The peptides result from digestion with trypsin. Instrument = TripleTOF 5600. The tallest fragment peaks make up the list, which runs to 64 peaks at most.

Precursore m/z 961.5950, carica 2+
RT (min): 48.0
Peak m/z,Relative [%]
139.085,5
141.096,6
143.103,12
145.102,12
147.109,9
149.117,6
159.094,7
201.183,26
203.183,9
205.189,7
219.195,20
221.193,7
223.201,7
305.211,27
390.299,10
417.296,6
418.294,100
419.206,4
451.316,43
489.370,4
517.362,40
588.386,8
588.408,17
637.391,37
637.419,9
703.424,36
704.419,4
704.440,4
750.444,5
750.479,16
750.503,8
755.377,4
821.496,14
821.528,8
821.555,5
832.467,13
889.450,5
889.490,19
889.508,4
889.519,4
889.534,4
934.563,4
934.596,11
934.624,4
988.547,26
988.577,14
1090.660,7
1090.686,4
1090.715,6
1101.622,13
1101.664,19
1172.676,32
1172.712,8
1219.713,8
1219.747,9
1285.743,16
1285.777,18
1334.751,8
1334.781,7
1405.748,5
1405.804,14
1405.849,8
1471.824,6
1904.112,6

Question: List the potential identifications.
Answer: (itraq8)-IVADEGVLALWK(itraq8)
Match probability: 99%

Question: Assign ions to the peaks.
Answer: y1 451.316 | y2 637.391 | y3 750.479 | y5 934.596 | y7 1090.686 | y8 1219.747 | y9 1334.751 | y10 1405.804 | b1 418.294 | b2 517.362 | b3 588.408 | b4 703.424 | b5 832.467 | b6 889.490 | b7 988.547 | b9 1172.676 | b10 1285.777 | b11 1471.824 | a1 390.299 | a2 489.370 | imm(W) 159.094 | tag ion 305.211

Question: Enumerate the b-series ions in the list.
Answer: b1, b2, b3, b4, b5, b6, b7, b9, b10 and b11.

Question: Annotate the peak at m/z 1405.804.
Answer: Peak at m/z 1405.804, assigned y10: the last 10 residues (ADEGVLALWK), charge 1+.